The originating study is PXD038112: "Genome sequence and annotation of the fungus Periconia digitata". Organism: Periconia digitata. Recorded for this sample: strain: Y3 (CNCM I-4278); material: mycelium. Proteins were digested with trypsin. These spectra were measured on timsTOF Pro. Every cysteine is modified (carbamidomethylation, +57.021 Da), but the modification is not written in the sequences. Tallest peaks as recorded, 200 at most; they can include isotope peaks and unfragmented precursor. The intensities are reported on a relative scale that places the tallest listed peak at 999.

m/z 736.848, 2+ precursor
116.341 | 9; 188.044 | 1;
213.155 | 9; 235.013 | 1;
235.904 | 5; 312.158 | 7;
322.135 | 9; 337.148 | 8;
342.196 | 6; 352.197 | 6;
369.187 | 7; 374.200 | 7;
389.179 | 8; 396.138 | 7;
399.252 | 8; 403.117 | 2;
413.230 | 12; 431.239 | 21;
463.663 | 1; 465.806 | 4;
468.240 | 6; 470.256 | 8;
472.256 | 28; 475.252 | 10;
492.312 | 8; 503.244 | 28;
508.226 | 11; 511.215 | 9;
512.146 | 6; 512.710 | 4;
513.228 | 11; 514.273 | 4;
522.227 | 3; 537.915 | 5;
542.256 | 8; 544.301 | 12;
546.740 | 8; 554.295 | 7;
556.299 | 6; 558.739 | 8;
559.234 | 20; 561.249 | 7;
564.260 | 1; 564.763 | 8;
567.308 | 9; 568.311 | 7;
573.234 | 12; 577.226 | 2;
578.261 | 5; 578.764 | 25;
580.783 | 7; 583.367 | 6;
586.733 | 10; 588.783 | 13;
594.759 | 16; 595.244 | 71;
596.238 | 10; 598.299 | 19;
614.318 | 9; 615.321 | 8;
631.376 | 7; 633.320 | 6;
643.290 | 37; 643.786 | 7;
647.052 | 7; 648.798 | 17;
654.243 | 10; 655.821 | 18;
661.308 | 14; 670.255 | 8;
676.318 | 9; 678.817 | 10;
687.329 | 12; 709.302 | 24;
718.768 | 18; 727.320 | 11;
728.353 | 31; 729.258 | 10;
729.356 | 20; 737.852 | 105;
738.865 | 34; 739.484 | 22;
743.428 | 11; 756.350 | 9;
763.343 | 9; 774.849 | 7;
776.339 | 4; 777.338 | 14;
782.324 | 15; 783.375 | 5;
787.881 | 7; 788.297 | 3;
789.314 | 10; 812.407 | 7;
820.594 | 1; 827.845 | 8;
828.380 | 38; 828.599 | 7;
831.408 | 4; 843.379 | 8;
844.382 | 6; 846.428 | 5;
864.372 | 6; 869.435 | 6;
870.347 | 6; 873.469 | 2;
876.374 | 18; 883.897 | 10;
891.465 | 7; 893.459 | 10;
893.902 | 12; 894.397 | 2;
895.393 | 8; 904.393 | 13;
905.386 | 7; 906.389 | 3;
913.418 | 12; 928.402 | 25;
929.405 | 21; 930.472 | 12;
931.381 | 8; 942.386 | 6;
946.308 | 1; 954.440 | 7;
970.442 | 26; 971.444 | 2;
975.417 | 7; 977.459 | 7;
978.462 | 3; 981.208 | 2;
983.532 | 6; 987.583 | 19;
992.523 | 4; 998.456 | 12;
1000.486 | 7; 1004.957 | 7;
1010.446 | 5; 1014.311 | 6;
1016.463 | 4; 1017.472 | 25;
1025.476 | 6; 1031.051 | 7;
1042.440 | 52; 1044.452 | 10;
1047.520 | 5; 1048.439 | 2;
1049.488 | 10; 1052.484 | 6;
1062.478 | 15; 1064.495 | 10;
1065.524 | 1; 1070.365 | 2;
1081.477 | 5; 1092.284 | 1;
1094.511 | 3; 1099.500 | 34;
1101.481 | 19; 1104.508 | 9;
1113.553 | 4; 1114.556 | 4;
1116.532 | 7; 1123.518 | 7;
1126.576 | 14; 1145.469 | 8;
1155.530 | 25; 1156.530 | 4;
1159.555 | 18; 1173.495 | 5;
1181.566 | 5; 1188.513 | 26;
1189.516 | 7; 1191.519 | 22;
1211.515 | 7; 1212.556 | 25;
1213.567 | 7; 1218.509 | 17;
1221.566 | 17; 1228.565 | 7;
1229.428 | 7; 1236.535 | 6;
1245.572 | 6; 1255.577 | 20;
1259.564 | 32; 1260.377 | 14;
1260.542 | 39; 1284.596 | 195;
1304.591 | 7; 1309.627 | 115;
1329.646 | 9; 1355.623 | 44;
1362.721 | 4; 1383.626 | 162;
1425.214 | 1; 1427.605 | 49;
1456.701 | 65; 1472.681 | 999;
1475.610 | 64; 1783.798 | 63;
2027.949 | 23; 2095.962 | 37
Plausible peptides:
* YPIEGTDEHIEVA (almost certain)
Molecular formula: C65H97N15O24
Bond coverage: 11 of 12
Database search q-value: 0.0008
Taxon: Periconia digitata
Measured neutral mass: 1471.681 Da
Peptide ends: one end was not made by the enzyme
Residues the ladder does not order: E8-H9
Matched peaks:
- b(3), 374.20
- y(4)-18, 413.23
- y(4), 431.24
- a(4), 475.25
- b(4), 503.24
- b(9)-18^2, 512.71
- b(5)-18, 542.26
- b(10)^2, 578.26
- a(6), 633.32
- b(6), 661.31
- b(7), 776.34
- y(8)-18, 895.39
- y(8), 913.42
- y(9), 970.44
- y(9)+i, 971.44
- b(9), 1042.44
- y(10)-18, 1081.48
- y(10), 1099.50
- b(10), 1155.53
- b(10)+i, 1156.53
- y(11), 1212.56
- y(11)+i, 1213.57
- b(11), 1284.60
- y(12), 1309.63
- b(12), 1383.63
- p, 1472.68